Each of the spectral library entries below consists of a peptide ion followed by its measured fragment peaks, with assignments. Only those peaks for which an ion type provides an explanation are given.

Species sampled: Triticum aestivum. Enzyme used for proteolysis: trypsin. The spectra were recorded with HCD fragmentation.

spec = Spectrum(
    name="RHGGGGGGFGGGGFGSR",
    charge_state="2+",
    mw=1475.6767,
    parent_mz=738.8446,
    peak_list={110.071: (440, "H immonium"), 112.088: (114, "R-NH3 immonium"), 120.081: (127, "F immonium"), 157.109: (240, "y1-H2O"), 158.094: (98, "y1-NH3"), 172.073: (127, "internal GGG"), 175.119: (217, "y1"), 277.142: (99, "b2-NH3"), 302.147: (93, "y3-NH3"), 506.233: (90, "b13^2"), 563.267: (45, "y6-NH3"), 660.791: (172, "y16^2"), 729.839: (148, "parent-H2O^2"), 730.334: (1000, "parent-NH3^2"), 783.371: (47, "b9"), 840.389: (50, "b10"), 841.402: (51, "y9"), 898.406: (46, "y10"), 954.427: (45, "b12"), 1011.454: (98, "b13"), 1012.471: (61, "y12"), 1126.521: (81, "y14"), 1130.528: (63, "a14"), 1158.519: (68, "b14"), 1183.536: (267, "y15"), 1302.567: (70, "b16"), 1320.583: (347, "y16")}
)
Assignment confidence: 0.99